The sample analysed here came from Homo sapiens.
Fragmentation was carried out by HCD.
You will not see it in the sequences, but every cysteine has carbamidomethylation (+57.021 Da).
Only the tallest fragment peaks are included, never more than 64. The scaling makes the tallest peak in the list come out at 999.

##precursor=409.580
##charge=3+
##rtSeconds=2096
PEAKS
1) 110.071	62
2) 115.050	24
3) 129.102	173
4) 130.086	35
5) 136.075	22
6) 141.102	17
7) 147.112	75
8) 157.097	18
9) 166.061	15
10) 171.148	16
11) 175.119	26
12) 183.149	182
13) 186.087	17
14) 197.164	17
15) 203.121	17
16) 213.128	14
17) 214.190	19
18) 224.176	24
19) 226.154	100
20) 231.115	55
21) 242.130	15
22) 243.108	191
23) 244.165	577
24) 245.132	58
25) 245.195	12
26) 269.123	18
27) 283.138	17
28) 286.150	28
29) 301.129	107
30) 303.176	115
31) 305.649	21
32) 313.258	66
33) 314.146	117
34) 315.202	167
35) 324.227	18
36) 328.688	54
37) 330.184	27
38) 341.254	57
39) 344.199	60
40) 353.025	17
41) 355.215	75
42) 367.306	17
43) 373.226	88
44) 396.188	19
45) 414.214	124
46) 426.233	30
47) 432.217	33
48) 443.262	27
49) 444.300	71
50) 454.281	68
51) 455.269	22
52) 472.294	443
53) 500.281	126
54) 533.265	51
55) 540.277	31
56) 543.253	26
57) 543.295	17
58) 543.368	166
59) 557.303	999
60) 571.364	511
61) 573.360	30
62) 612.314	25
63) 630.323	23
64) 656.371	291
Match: KLMVVVGGQAPK
Certainty: very high
Close rivals: none close
Protein's organism: Homo sapiens
Peak labels:
147.112 → y1 +K
244.165 → y2 +P
315.202 → y3 +A
443.262 → y4 +Q
500.281 → y5 +G
557.303 → y6 +G
656.371 → y7 +V
328.688 → y7(2+)
373.226 → b3 +KLM
472.294 → b4 +V
571.364 → b5 +V
129.102 → y1-H2O
130.086 → y1-NH3
226.154 → y2-H2O
426.233 → y4-NH3
242.130 → y5-NH3(2+)
540.277 → y6-NH3
224.176 → b2-H2O
355.215 → b3-H2O
454.281 → b4-H2O
455.269 → b4-NH3
214.190 → a2
444.300 → a4
543.368 → a5
115.050 → GG internal
157.097 → VG internal
186.087 → GQ internal
203.121 → MV-CO internal
231.115 → MV internal
243.108 → GGQ internal
245.132 → LM internal
314.146 → GGQA internal
330.184 → MVV internal
344.199 → LMV internal